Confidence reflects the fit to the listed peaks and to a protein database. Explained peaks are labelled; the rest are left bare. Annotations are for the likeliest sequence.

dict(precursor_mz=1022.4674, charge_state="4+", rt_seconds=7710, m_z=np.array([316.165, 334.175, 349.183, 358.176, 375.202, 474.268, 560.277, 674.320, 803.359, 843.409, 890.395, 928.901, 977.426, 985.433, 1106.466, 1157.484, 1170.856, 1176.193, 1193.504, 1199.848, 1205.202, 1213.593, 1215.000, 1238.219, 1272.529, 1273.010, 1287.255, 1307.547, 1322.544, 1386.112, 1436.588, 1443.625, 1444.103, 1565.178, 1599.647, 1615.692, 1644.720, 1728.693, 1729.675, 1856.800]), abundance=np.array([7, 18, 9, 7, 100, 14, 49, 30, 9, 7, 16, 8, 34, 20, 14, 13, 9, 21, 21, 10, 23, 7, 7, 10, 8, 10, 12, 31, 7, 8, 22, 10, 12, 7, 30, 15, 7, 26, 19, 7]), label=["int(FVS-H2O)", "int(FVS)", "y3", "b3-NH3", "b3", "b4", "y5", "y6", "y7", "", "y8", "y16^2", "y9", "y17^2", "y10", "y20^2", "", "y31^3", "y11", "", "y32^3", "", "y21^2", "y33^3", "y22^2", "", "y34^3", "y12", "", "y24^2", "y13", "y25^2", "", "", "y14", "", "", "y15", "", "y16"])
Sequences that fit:
- NIFVSPSLTEIDKVDDNDDLKEYENSESSENPNSSR [0.99]
Mods: none; Molecular formula: C170H264N46O71; Monoisotopic mass: 4085.8462 Da; Mass error: -1.4 ppm; Share of listed intensity explained: 84%; Bond coverage: 23 of 35; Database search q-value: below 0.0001; Measured neutral mass: 4085.840 Da

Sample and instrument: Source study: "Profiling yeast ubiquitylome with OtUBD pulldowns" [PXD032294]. Sample source (organism): Saccharomyces cerevisiae. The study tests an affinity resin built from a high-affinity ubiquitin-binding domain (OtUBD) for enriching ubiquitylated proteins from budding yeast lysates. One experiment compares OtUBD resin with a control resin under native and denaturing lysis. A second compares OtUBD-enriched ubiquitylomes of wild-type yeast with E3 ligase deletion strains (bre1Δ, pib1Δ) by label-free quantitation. Sample conditions: material: whole cell lysate, affinity pulldown eluate; medium: YPD; time: mid-exponential phase. Protease used: trypsin. Instrument = Q Exactive.